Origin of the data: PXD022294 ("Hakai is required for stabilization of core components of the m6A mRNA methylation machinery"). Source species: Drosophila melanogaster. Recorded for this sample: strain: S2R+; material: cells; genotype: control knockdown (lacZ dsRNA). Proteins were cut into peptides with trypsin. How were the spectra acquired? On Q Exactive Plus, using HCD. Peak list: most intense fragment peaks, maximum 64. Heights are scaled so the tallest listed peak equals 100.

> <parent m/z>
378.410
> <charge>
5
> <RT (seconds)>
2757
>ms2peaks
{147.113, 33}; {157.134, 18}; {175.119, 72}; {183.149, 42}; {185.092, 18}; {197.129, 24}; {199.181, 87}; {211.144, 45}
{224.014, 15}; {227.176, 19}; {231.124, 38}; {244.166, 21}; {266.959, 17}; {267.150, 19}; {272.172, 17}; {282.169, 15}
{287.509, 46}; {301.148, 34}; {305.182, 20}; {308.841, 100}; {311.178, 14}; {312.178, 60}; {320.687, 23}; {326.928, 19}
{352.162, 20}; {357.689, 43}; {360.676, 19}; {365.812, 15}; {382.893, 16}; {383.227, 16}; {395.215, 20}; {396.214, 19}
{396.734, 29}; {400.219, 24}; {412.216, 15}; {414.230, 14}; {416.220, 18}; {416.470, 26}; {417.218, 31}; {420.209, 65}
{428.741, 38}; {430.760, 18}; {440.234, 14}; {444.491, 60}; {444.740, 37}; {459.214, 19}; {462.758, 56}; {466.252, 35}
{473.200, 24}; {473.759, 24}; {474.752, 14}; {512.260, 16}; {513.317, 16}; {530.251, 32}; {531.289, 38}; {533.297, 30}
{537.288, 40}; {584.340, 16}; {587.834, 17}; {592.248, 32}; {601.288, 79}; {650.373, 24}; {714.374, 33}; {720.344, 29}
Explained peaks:
175.12  y1
199.18  a2
227.18  b2
301.15  y5^2+
308.84  y8^3+
312.18  y2
357.69  y6^2+
395.22  y3-CH4SO
414.23  b7^2+
430.76  y8-CH4SO^2+
459.21  y3
462.76  y8^2+
466.25  y4-CH4SO
473.20  internal KNDD
473.76  b8-H2O^2+
530.25  y4
531.29  b9^2+
537.29  y5-CH4SO
584.34  b5
587.83  b10^2+
601.29  y5
650.37  y6-CH4SO
714.37  y6
Top hit: LIKNDDKHPLIAAM[+15.9949]HR
Posterior probability: 99%
Other contenders: none
Molecular formula: C82H138N26O23S
Monoisotopic mass: 1887.0149 Da
Intensity explained: 46%
Protein match: E3 SUMO-protein ligase RanBP2 (Nup358, A0A0B4K7J2)
Position in protein: 779-794
Observed mass: 1887.014 Da
Stretches of unproven order: K3-D5, D6-K7